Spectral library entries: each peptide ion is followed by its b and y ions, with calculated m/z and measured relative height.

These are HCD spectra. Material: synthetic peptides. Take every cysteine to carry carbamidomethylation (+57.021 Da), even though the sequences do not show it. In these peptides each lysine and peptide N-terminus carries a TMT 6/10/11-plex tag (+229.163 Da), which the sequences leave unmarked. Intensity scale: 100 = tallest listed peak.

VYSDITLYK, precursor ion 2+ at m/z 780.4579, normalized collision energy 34
329.2386 (100) = b1
376.2757 (63) = y1
492.3019 (30) = b2
539.3391 (57) = y2
579.3340 (13) = b3
652.4232 (27) = y3
694.3609 (92) = b4
753.4708 (41) = y4
807.4450 (29) = b5
866.5549 (39) = y5
908.4927 (30) = b6
981.5818 (9) = y6
1021.5767 (20) = b7
1068.6139 (20) = y7
1184.6400 (13) = b8
1231.6771 (37) = y8

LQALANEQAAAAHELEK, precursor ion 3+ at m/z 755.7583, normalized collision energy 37
343.2543 (26) = b1
376.2757 (63) = y1
442.7556 (49) = y5^2+
471.3128 (31) = b2
478.2741 (12) = y6^2+
505.3183 (50) = y2
513.7927 (8) = y7^2+
542.3500 (54) = b3
549.3113 (24) = y8^2+
584.8298 (69) = y9^2+
618.4024 (96) = y3
648.8591 (2) = y10^2+
655.4340 (83) = b4
713.3804 (2) = y11^2+
726.4711 (77) = b5
747.4450 (100) = y4
759.9149 (9) = b13^2+
770.4019 (2) = y12^2+
805.9204 (2) = y13^2+
824.4362 (16) = b14^2+
840.5141 (47) = b6
862.4625 (2) = y14^2+
880.9783 (3) = b15^2+
884.5039 (62) = y5
897.9810 (2) = y15^2+
945.4996 (4) = b16^2+
955.5410 (39) = y6
962.0103 (2) = y16^2+
969.5566 (43) = b7
1026.5781 (24) = y7
1097.6152 (37) = y8
1168.6523 (28) = y9
1239.6895 (16) = b10
1296.7109 (2) = y10
1310.7266 (17) = b11
1381.7637 (18) = b12
1425.7535 (2) = y11
1539.7965 (2) = y12
1610.8336 (1) = y13

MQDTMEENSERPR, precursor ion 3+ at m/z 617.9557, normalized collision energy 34
175.1190 (19) = y1
214.6400 (59) = y3^2+
272.1717 (35) = y2
279.1613 (4) = y4^2+
322.6774 (7) = y5^2+
361.2107 (14) = b1
379.6988 (56) = y6^2+
428.2728 (6) = y3
444.2201 (51) = y7^2+
489.2693 (8) = b2
508.7414 (5) = y8^2+
557.3154 (2) = y4
574.2617 (5) = y9^2+
604.2962 (70) = b3
624.7855 (100) = y10^2+
644.3475 (5) = y5
682.2990 (5) = y11^2+
705.3439 (36) = b4
746.3282 (10) = y12^2+
758.3904 (5) = y6
790.8478 (15) = b11^2+
836.3844 (19) = b5
839.3741 (11) = b12^2+
887.4330 (3) = y7
965.4269 (17) = b6
1016.4756 (2) = y8
1094.4696 (9) = b7
1424.5872 (2) = b10

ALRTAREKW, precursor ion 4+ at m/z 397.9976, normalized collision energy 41
205.0972 (12) = y1
285.6999 (22) = b3^2+
300.1977 (11) = b6^3+
301.2073 (100) = b1
336.2237 (8) = b4^2+
343.2119 (4) = b7^3+
371.7423 (11) = b5^2+
414.2914 (34) = b2
424.2530 (3) = y4^2+
430.2611 (3) = y8^3+
459.7716 (20) = y5^2+
510.2954 (23) = y6^2+
514.3141 (24) = b7^2+
562.3550 (25) = y2
691.3976 (13) = y3
742.4773 (6) = b5
1027.6210 (7) = b7

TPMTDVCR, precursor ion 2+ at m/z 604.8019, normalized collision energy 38
175.1190 (54) = y1
331.2179 (84) = b1
335.1496 (12) = y2
434.2180 (100) = y3
549.2449 (5) = y4
559.3112 (18) = b3
650.2927 (8) = y5
660.3588 (8) = b4
775.3857 (78) = b5
781.3331 (7) = y6
874.4542 (12) = b6
878.3859 (77) = y7

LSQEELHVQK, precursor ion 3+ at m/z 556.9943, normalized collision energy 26
302.2050 (3) = y3^2+
343.2543 (3) = b1
370.7345 (47) = y4^2+
376.2757 (16) = y1
427.2765 (49) = y5^2+
430.2863 (2) = b2
491.7978 (8) = y6^2+
504.3343 (76) = y2
533.7902 (100) = b7^2+
556.3191 (31) = y7^2+
558.3448 (4) = b3
583.3243 (48) = b8^2+
603.4027 (66) = y3
647.3536 (13) = b9^2+
663.8644 (6) = y9^2+
687.3875 (11) = b4
740.4617 (12) = y4
816.4301 (48) = b5
929.5141 (55) = b6
1066.5730 (3) = b7

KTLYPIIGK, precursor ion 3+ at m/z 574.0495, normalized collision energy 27
344.7415 (3) = b2^2+
376.2757 (2) = y1
378.7627 (18) = y5^2+
401.2836 (26) = b3^2+
433.2972 (20) = y2
460.2943 (6) = y6^2+
482.8152 (100) = b4^2+
531.3416 (7) = b5^2+
546.3813 (27) = y3
587.8837 (34) = b6^2+
644.4257 (18) = b7^2+
659.4653 (6) = y4
672.9364 (2) = b8^2+
756.5181 (42) = y5
801.5599 (4) = b3
919.5814 (7) = y6
964.6232 (14) = b4

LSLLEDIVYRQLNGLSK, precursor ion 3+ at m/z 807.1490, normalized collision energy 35
343.2543 (71) = b1
376.2757 (43) = y1
430.2863 (29) = b2
463.3078 (29) = y2
543.3704 (29) = b3
633.4133 (43) = y4
656.4544 (29) = b4
716.4241 (14) = b10^2+
747.4562 (29) = y5
760.4615 (100) = y11^2+
785.4970 (43) = b5
817.9750 (14) = y12^2+
860.5403 (14) = y6
900.5240 (100) = b6
939.0383 (14) = y14^2+
988.5989 (14) = y7
995.5804 (14) = y15^2+
1013.6080 (29) = b7
1039.0963 (57) = y16^2+
1112.6764 (29) = b8

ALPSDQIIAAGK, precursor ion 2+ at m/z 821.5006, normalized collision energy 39
301.2073 (100) = b1
376.2757 (12) = y1
414.2914 (78) = b2
433.2972 (32) = y2
504.3343 (30) = y3
511.3441 (2) = b3
575.3714 (42) = y4
598.3762 (4) = b4
688.4555 (30) = y5
713.4031 (35) = b5
801.5396 (9) = y6
841.4617 (22) = b6
929.5981 (12) = y7
954.5458 (14) = b7
1044.6251 (3) = y8
1067.6299 (8) = b8
1131.6571 (4) = y9
1138.6670 (7) = b9
1209.7041 (4) = b10
1228.7098 (25) = y10